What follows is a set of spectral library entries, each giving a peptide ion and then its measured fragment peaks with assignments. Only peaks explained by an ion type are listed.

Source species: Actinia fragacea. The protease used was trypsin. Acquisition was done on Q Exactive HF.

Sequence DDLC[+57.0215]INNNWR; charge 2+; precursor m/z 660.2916
moz = 976.438 rel_int = 742 annotation = y7
moz = 959.417 rel_int = 86 annotation = y7-NH3
moz = 816.408 rel_int = 770 annotation = y6
moz = 799.386 rel_int = 97 annotation = y6-NH3
moz = 703.324 rel_int = 1000 annotation = y5
moz = 686.298 rel_int = 112 annotation = y5-NH3
moz = 589.281 rel_int = 153 annotation = y4
moz = 504.173 rel_int = 96 annotation = b4
moz = 361.197 rel_int = 121 annotation = y2
moz = 344.144 rel_int = 238 annotation = b3
moz = 316.150 rel_int = 136 annotation = a3
moz = 231.061 rel_int = 266 annotation = b2
moz = 203.067 rel_int = 158 annotation = a2
moz = 175.118 rel_int = 337 annotation = y1
moz = 133.043 rel_int = 373 annotation = immonium C(cam)
Posterior probability: 99%

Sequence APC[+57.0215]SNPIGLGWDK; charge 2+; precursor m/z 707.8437
moz = 1246.582 rel_int = 304 annotation = y11
moz = 1086.553 rel_int = 372 annotation = y10
moz = 999.525 rel_int = 221 annotation = y9
moz = 885.480 rel_int = 1000 annotation = y8
moz = 675.345 rel_int = 497 annotation = y6
moz = 672.321 rel_int = 533 annotation = y12^2
moz = 618.322 rel_int = 93 annotation = y5
moz = 530.202 rel_int = 98 annotation = b5
moz = 505.239 rel_int = 308 annotation = y4
moz = 459.164 rel_int = 193 annotation = PC[+57.0215]SN internal
moz = 362.112 rel_int = 88 annotation = C[+57.0215]SN internal
moz = 345.122 rel_int = 107 annotation = PC[+57.0215]S internal
moz = 329.127 rel_int = 111 annotation = b3
moz = 325.185 rel_int = 94 annotation = NPI internal
moz = 262.139 rel_int = 270 annotation = y2
moz = 244.128 rel_int = 161 annotation = y2-H2O
moz = 228.133 rel_int = 109 annotation = GLG internal
moz = 169.097 rel_int = 295 annotation = b2
moz = 159.091 rel_int = 193 annotation = immonium W
moz = 147.112 rel_int = 520 annotation = y1
moz = 141.102 rel_int = 318 annotation = a2
moz = 133.043 rel_int = 300 annotation = immonium C(cam)
moz = 130.086 rel_int = 274 annotation = y1-NH3
moz = 129.102 rel_int = 940 annotation = y1-H2O
Posterior probability: 99%

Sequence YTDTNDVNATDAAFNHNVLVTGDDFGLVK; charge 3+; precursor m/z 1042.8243
moz = 1627.831 rel_int = 139 annotation = y15
moz = 1513.790 rel_int = 170 annotation = y14
moz = 1431.661 rel_int = 188 annotation = y27^2
moz = 1376.734 rel_int = 201 annotation = y13
moz = 1323.641 rel_int = 354 annotation = y25^2
moz = 1266.627 rel_int = 342 annotation = y24^2
moz = 1262.693 rel_int = 246 annotation = y12
moz = 1209.602 rel_int = 566 annotation = y23^2 13C
moz = 1209.106 rel_int = 308 annotation = y23^2
moz = 1200.581 rel_int = 110 annotation = y23-NH3^2
moz = 1163.627 rel_int = 500 annotation = y11
moz = 1159.571 rel_int = 837 annotation = y22^2
moz = 1102.550 rel_int = 403 annotation = y21^2
moz = 1067.035 rel_int = 328 annotation = y20^2
moz = 1050.544 rel_int = 475 annotation = y10
moz = 1016.506 rel_int = 266 annotation = y19^2
moz = 958.988 rel_int = 276 annotation = y18^2
moz = 951.475 rel_int = 739 annotation = y9
moz = 923.972 rel_int = 150 annotation = y17^2 13C
moz = 923.474 rel_int = 121 annotation = y17^2
moz = 850.426 rel_int = 300 annotation = y8
moz = 809.331 rel_int = 119 annotation = b7
moz = 791.321 rel_int = 131 annotation = b7-H2O
moz = 757.401 rel_int = 135 annotation = y14^2
moz = 710.258 rel_int = 303 annotation = b6
moz = 693.236 rel_int = 221 annotation = b6-NH3
moz = 692.250 rel_int = 124 annotation = b6-H2O
moz = 678.378 rel_int = 234 annotation = y6
moz = 563.351 rel_int = 419 annotation = y5
moz = 481.192 rel_int = 177 annotation = b4
moz = 463.180 rel_int = 116 annotation = b4-H2O
moz = 446.148 rel_int = 271 annotation = DTND internal
moz = 430.193 rel_int = 265 annotation = TNDV internal
moz = 416.285 rel_int = 164 annotation = y4
moz = 380.144 rel_int = 242 annotation = b3
moz = 362.133 rel_int = 212 annotation = b3-H2O
moz = 331.123 rel_int = 433 annotation = DTN internal
moz = 329.145 rel_int = 121 annotation = NDV internal
moz = 313.113 rel_int = 149 annotation = DTN-H2O internal
moz = 265.117 rel_int = 432 annotation = b2
moz = 246.181 rel_int = 276 annotation = y2
moz = 237.123 rel_int = 644 annotation = a2
moz = 230.077 rel_int = 122 annotation = ND internal
moz = 217.081 rel_int = 460 annotation = TD internal
moz = 189.086 rel_int = 161 annotation = TD-CO internal
moz = 147.112 rel_int = 210 annotation = y1
moz = 136.075 rel_int = 1000 annotation = immonium Y
moz = 129.102 rel_int = 224 annotation = y1-H2O
moz = 120.081 rel_int = 109 annotation = immonium F
Posterior probability: 99%

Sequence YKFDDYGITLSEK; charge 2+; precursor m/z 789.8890
moz = 1287.606 rel_int = 392 annotation = y11
moz = 1140.537 rel_int = 156 annotation = y10
moz = 1025.515 rel_int = 79 annotation = y9
moz = 1002.447 rel_int = 22 annotation = b8
moz = 910.484 rel_int = 145 annotation = y8
moz = 747.425 rel_int = 77 annotation = y7
moz = 708.352 rel_int = 97 annotation = y12^2
moz = 690.398 rel_int = 24 annotation = y6
moz = 669.284 rel_int = 41 annotation = b5
moz = 577.317 rel_int = 133 annotation = y5
moz = 476.267 rel_int = 45 annotation = y4
moz = 439.232 rel_int = 97 annotation = b3
moz = 421.221 rel_int = 30 annotation = b3-H2O
moz = 363.185 rel_int = 106 annotation = y3
moz = 292.164 rel_int = 227 annotation = b2
moz = 276.155 rel_int = 30 annotation = y2
moz = 275.137 rel_int = 75 annotation = b2-NH3
moz = 258.144 rel_int = 33 annotation = y2-H2O
moz = 147.112 rel_int = 90 annotation = y1
moz = 136.075 rel_int = 202 annotation = immonium Y
moz = 130.086 rel_int = 36 annotation = y1-NH3
moz = 129.102 rel_int = 1000 annotation = y1-H2O
moz = 120.081 rel_int = 236 annotation = immonium F
moz = 102.055 rel_int = 68 annotation = immonium E
Posterior probability: 99%

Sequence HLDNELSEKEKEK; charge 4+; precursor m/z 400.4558
moz = 877.455 rel_int = 67 annotation = y7
moz = 790.425 rel_int = 62 annotation = y6
moz = 661.386 rel_int = 251 annotation = y5
moz = 609.261 rel_int = 395 annotation = b5
moz = 592.233 rel_int = 219 annotation = b5-NH3
moz = 591.249 rel_int = 110 annotation = b5-H2O
moz = 581.263 rel_int = 31 annotation = a5
moz = 533.292 rel_int = 174 annotation = y4
moz = 515.280 rel_int = 95 annotation = y4-H2O
moz = 495.775 rel_int = 201 annotation = y8^2
moz = 486.771 rel_int = 30 annotation = y8-H2O^2
moz = 480.218 rel_int = 470 annotation = b4
moz = 474.217 rel_int = 52 annotation = SEKE internal
moz = 462.205 rel_int = 42 annotation = b4-H2O
moz = 452.223 rel_int = 47 annotation = a4
moz = 439.233 rel_int = 981 annotation = y7^2
moz = 430.724 rel_int = 78 annotation = y7-NH3^2
moz = 430.229 rel_int = 197 annotation = y7-H2O^2
moz = 404.248 rel_int = 94 annotation = y3
moz = 395.718 rel_int = 69 annotation = y6^2
moz = 387.186 rel_int = 60 annotation = EKE internal
moz = 386.712 rel_int = 130 annotation = y6-H2O^2
moz = 386.237 rel_int = 72 annotation = y3-H2O
moz = 366.176 rel_int = 266 annotation = b3
moz = 348.165 rel_int = 214 annotation = b3-H2O
moz = 331.197 rel_int = 126 annotation = y5^2
moz = 322.684 rel_int = 71 annotation = y5-NH3^2
moz = 293.159 rel_int = 40 annotation = y7^3
moz = 276.155 rel_int = 98 annotation = y2
moz = 258.144 rel_int = 191 annotation = y2-H2O
moz = 251.150 rel_int = 438 annotation = b2
moz = 223.155 rel_int = 191 annotation = a2
moz = 217.081 rel_int = 132 annotation = SE internal
moz = 201.123 rel_int = 54 annotation = LS internal
moz = 199.070 rel_int = 60 annotation = SE-H2O internal
moz = 189.087 rel_int = 254 annotation = SE-CO internal
moz = 183.112 rel_int = 32 annotation = LS-H2O internal
moz = 173.128 rel_int = 40 annotation = LS-CO internal
moz = 147.112 rel_int = 273 annotation = y1
moz = 130.086 rel_int = 212 annotation = y1-NH3
moz = 129.102 rel_int = 1000 annotation = y1-H2O
moz = 110.071 rel_int = 474 annotation = immonium H
moz = 102.055 rel_int = 501 annotation = immonium E
Posterior probability: 99%